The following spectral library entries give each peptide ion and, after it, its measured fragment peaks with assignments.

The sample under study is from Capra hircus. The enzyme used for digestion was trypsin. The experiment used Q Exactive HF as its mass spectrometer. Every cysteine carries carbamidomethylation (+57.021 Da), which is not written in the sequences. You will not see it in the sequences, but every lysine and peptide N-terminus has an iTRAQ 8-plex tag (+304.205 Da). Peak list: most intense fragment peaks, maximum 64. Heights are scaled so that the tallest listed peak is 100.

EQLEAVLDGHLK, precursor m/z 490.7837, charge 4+
101.071 26 imm Q
101.873 7
102.055 43 imm E
110.071 54 imm H
136.076 10
139.087 11
141.093 16
143.103 9
143.118 19 int(AV-CO)
145.101 19
147.109 21
153.108 70
159.103 11
163.112 8
167.093 10 int(GH-CO)
171.112 9 int(AV)
195.088 20 int(GH)
199.905 8
201.088 27 int(EA)
201.182 25
203.184 20
205.190 10
219.193 24
221.193 15
227.409 13
243.135 11 int(LE)
305.211 18 cleaved tag
310.114 13 int(DGH)
351.232 25 y3^2
362.224 15
379.742 12 y4^2
395.203 8
406.257 9 a1
415.724 7
423.198 9 int(LDGH)
433.257 10
434.250 100 b1
437.263 8 y5^2
451.320 68 y1
493.798 17 y6^2
534.316 17 a2
543.334 9 y7^2
562.310 73 b2
564.397 46 y2
675.392 17 b3
758.483 11 y4
804.438 7 b4
873.504 12 y5
952.749 7
1333.018 7
1771.540 8
1967.505 8
Est. probability: 99%

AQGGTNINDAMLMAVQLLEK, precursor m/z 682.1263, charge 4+
101.071 35 imm Q
104.053 57 imm M
139.087 11
145.101 15
147.109 15
149.117 11
171.113 9 int(AV)
175.090 8 int(AM-CO)
198.088 11 int(TN-H2O)
199.181 9
200.140 9 int(NI-CO)
201.183 36
203.085 19 int(AM)
203.184 15
205.190 24
214.156 8
216.098 8 int(TN)
217.137 17 int(ML-CO)
219.194 33
221.195 17
223.201 18
228.135 25 int(NI)
230.077 21 int(ND)
245.132 25 int(ML)
252.655 8
281.167 16
299.174 12
301.115 32 int(NDA)
305.209 20 cleaved tag
316.169 17 int(AML)
318.112 10 int(DAM)
344.163 8
376.246 75 b1
385.707 10
408.219 24
432.153 10 int(NDAM)
451.316 78 y1
473.766 51
504.306 66 b2
561.327 23 b3
562.347 24 y2-H2O
570.784 12
579.292 32
579.791 36
580.363 84 y2
588.300 44
606.301 12
614.814 24
615.308 42
618.349 26 b4
623.819 41
693.442 61 y3
701.382 18 b5-H2O
719.397 27 b5
806.531 25 y4
815.430 10 b6-H2O
833.439 100 b6
917.552 10 y5-NH3
934.586 12 y5
946.524 21 b7
1175.597 9 b9
1229.601 10 b10-NH3
1246.635 16 b10
1377.679 11 b11
Est. probability: 99%

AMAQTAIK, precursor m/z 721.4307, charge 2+
101.071 4 imm Q
139.087 13
141.092 17
141.105 5
143.109 10
145.101 25
147.109 25
149.117 11
157.098 7
159.104 12
163.111 8
165.118 8
175.120 7
188.110 4
190.151 4
201.182 58
203.184 44
205.190 24
219.193 31
221.194 18
223.201 9
227.419 11
233.132 4
283.141 7
289.666 4
301.150 4 int(AQT)
304.224 13
305.210 20 cleaved tag
348.253 9 a1
376.246 100 b1
395.212 9
404.218 6
416.734 4
439.232 6
451.314 45 y1
479.294 16 a2
507.192 4
507.286 46 b2
550.331 7 a3
564.401 9 y2
578.323 35 b3
595.348 5
635.442 11 y3
678.384 7 a4
706.383 27 b4
736.486 11 y4
763.430 7
789.421 17 b5-H2O
807.427 16 b5
833.460 5
834.441 5
835.431 5
850.469 4 a6
860.457 11 b6-H2O
878.470 27 b6
935.578 6 y6
963.567 5
968.401 4
991.555 17 b7
1066.609 8 y7
1119.641 4
1137.660 29
1277.744 4
1281.754 6
Est. probability: 99%

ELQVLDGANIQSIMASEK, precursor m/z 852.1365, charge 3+
101.071 25 imm Q
110.071 11
129.066 14 int(GA)
129.102 8
136.075 11
139.087 15
141.093 16
143.103 8
145.101 16
147.109 22
149.116 11
159.104 12
163.112 10
171.129 10
186.086 8 int(AN)
198.087 25
200.140 18 int(QV-CO)
201.182 45
203.184 19
205.191 15
216.099 16
219.192 36
221.195 27
223.202 17
226.898 10
227.431 32
227.961 8
228.133 9 int(QV)
242.150 11 int(LQ)
244.093 13 int(DGA)
256.129 9
286.139 14 int(LDG)
305.209 18 cleaved tag
311.172 19
338.203 12
358.135 9 int(DGAN)
387.736 27
418.292 18
434.251 49 b1
444.276 11
451.315 52 y1
519.340 10 a2
530.299 15
547.334 42 b2
548.347 15
580.359 15 y2
647.400 11 a3
667.385 39 y3
675.392 91 b3
679.385 27
695.361 8
738.429 45 y4
774.461 100 b4
869.464 39 y5
870.456 16
887.541 39 b5
1002.570 48 b6
1059.594 26 b7
1069.586 11 y7
1130.620 37 b8
1244.670 53 b9
1357.770 10 b10
1358.787 11
2513.561 9
Est. probability: 99%